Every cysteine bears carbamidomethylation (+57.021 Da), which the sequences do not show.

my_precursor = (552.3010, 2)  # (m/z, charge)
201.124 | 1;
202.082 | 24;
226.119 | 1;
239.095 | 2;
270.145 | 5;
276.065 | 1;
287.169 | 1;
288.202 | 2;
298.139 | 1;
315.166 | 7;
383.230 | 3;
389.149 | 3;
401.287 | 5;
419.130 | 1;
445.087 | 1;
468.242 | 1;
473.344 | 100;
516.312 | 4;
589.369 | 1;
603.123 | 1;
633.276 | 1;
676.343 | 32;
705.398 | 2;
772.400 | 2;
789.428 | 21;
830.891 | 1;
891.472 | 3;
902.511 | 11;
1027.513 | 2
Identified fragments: y(2) = 288.20 | y(3) = 401.29 | y(4) = 516.31 | y(5) = 676.34 | y(6) = 789.43 | y(7) = 902.51 | b(2) = 202.08 | b(3) = 315.17 | y(6)-NH3 = 772.40 | b(3)-NH3 = 298.14 | a(3) = 287.17 | internal CD = 276.07 | internal LCD = 389.15
Ranking:
1) SNLLCDLLR: 99%
Theoretical neutral mass: 1102.5805 Da | Error: +6.3 ppm | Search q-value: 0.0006 | From protein: Breast cancer anti-estrogen resistance protein 1 (BCAR1, P56945) | Location: 816-824 | Taxon: Homo sapiens | Measured neutral mass: 1102.587 Da | Termini: one end was not made by the enzyme

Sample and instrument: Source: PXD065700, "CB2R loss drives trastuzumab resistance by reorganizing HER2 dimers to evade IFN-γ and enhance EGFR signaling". The sample material stems from Homo sapiens. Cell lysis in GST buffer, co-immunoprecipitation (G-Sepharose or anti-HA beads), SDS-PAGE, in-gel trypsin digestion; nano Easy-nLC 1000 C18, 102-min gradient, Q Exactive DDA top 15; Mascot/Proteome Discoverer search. Conditions of this sample: strain: HEK293T; material: cells; genotype: wild type. For digestion, trypsin was used. Measured on Q Exactive (HCD).